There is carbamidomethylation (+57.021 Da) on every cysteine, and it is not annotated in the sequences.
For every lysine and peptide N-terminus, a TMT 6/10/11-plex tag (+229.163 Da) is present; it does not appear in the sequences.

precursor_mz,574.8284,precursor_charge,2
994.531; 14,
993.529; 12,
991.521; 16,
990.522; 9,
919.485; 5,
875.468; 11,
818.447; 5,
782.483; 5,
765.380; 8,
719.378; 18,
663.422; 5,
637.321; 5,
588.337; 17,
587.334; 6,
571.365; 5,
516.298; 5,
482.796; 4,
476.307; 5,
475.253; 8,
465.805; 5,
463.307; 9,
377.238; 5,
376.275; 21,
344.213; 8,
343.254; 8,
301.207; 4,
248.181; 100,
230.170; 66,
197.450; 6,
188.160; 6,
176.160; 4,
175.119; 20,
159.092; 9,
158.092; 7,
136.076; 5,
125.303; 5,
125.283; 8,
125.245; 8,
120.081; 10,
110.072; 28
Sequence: NMLMVGVR
Confidence: 99%
Next best: -
Mods: only the fixed ones
Molecular formula: C46[13C]4H90N13[15N]O12S2
Calculated mass: 1147.6409 Da
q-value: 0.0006
From protein: Filamin B (FLNB, A0A8C5BRU9)
Residues: 2614-2621
Species: Gadus morhua
Residues whose order the peaks leave open: none
Labelled peaks:
ion	m/z
y1	175.119
b1	344.213
b2	475.253
b3	588.337
b4	719.378
b5	818.447
b6	875.468
y1-NH3	158.092
whole tag	230.170

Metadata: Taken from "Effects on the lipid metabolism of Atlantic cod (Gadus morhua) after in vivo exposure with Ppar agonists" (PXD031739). The sample derives from Gadus morhua. Sample details: material: liver. For digestion, trypsin was used. Setup: Q Exactive, HCD.